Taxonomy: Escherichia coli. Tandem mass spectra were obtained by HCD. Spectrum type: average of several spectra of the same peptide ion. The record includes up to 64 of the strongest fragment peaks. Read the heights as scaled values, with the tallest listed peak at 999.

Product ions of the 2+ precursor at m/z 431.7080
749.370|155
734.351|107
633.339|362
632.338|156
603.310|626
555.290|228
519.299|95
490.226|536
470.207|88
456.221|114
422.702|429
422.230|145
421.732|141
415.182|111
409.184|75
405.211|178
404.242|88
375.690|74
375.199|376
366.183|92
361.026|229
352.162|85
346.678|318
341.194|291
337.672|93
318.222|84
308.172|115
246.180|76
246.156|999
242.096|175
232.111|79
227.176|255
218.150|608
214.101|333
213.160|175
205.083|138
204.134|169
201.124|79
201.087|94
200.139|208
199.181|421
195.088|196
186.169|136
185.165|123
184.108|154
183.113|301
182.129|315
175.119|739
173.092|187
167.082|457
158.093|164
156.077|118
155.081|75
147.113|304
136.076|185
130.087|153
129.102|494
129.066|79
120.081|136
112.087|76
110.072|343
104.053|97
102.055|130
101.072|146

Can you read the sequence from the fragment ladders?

The neutral mass calculated from the precursor m/z 431.7080 and charge 2+ is 861.401 Da.

y fragments, read from the C-terminus, starting with one water and one proton (19.018):
y1 175.119: +156.101 = R
y2 246.156: +71.037 = A
y3 375.199: +129.043 = E
y4 490.226: +115.027 = D
y5 603.310: +113.084 = L/I
y6 734.351: +131.041 = M
Step from the final y ion to the whole peptide (MH+): 128.06 = Q

Peptide matched to the spectrum: QMLDEAR, computed mass 861.401 Da. The mass differences alone cannot distinguish L from I.

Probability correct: 0.99
Annotated peaks: 101.072 [a1], 102.055 [Imm-E], 104.053 [Imm-M], 112.087 [Imm-R-NH3], 158.093 [y1-NH3], 175.119 [y1], 232.111 [a2], 242.096 [b2-H2O], 246.156 [y2], 375.199 [y3], 422.702 [precursor-H2O²⁺], 470.207 [b4-H2O], 490.226 [y4], 603.310 [y5], 734.351 [y6]